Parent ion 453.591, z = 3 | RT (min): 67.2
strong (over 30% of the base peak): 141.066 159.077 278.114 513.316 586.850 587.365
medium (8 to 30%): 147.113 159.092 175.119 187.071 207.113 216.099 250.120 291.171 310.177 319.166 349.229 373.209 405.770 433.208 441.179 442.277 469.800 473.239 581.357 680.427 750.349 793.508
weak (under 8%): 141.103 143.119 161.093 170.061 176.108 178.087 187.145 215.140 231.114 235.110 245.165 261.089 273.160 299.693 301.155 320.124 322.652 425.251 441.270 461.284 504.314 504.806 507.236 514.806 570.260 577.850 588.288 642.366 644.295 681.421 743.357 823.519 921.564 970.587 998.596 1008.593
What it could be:
  GEFSQLVRPGLR: very high, 99%
Theoretical neutral mass: 1357.7466 Da
Explained intensity: 50%
Bonds covered: 8 of 11
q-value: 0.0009
Protein: Sphingomyelin phosphodiesterase (A0A8R1WGR6)
Species: Bombyx mori
Precursor neutral mass: 1357.751 Da
Residues whose order the peaks leave open: G1-E2, P9-L11
Identified fragments:
y1	175.119
y4	442.277
y5^2	299.693
y6^2	349.229
y7^2	405.770
y8^2	469.800
y9^2	513.316
y10^2	586.850
b2	187.071
y4-17	425.251
y5-17	581.357
y6-17	680.427
y7-17	793.508
y8-17	921.564
y8-17^2	461.284
y9-17	1008.593
y9-18^2	504.314
y9-17^2	504.806
y10-18^2	577.850
y11-18^2	642.366
a2	159.077
int(FS-28)	207.113
int(SQ)	216.099
int(FS)	235.110

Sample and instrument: This one is from Bombyx mori. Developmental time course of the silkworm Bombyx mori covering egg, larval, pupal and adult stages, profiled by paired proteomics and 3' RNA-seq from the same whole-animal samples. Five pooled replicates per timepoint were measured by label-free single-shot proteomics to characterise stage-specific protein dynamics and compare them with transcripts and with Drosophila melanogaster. Sample conditions: material: whole animal; time: pupa, day 3 post-pupation; stage: pupa. The digestion used trypsin. For these measurements the instrument was Orbitrap Exploris 480 and fragmentation was done by HCD.